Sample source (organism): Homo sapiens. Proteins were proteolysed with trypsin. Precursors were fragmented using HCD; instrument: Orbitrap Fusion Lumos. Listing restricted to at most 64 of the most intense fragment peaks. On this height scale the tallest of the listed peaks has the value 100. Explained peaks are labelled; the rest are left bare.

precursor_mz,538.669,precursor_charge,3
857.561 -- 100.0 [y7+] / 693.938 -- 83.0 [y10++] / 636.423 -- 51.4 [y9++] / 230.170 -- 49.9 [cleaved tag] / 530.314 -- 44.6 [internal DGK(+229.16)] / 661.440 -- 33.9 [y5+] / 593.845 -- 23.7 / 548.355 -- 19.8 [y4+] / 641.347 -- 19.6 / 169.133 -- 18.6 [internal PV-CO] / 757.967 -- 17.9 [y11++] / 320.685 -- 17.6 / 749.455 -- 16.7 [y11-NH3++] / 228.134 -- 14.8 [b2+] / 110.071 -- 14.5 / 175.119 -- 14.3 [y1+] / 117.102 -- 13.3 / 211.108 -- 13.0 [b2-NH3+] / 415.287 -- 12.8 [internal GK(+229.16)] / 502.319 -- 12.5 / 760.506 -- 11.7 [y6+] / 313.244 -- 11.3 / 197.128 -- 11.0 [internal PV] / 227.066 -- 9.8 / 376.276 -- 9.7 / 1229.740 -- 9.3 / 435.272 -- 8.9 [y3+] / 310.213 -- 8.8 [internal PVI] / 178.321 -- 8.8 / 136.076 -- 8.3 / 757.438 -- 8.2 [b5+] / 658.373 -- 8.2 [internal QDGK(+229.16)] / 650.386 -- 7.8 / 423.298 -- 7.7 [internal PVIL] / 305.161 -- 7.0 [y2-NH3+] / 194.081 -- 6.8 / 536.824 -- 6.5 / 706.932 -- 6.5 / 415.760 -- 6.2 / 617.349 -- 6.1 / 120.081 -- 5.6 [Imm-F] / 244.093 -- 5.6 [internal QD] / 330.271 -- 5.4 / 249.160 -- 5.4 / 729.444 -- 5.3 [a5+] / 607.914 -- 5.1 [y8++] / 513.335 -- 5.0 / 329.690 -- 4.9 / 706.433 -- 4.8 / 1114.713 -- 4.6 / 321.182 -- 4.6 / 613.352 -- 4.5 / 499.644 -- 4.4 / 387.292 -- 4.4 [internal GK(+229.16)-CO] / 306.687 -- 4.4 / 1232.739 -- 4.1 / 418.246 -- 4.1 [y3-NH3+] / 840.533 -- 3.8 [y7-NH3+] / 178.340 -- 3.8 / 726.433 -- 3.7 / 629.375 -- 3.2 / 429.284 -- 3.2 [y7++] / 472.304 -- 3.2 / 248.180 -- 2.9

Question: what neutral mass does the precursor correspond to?
1612.985 Da, which is the difference m/z − 1.00728 multiplied by 3.

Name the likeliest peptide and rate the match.
VQDGK(+229.16)PVILLFR (confident, 99%)

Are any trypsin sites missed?
Zero missed sites.

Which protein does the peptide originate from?
Aladin (AAAS, Q9NRG9), residues 421 to 432.

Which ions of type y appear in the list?
y1, y3, y4, y5, y6, y7, y8, y9, y10 and y11.

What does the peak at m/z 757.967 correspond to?
That's y11++ at m/z 757.967, in other words the last 11 residues (QDGKPVILLFR), charge 2+.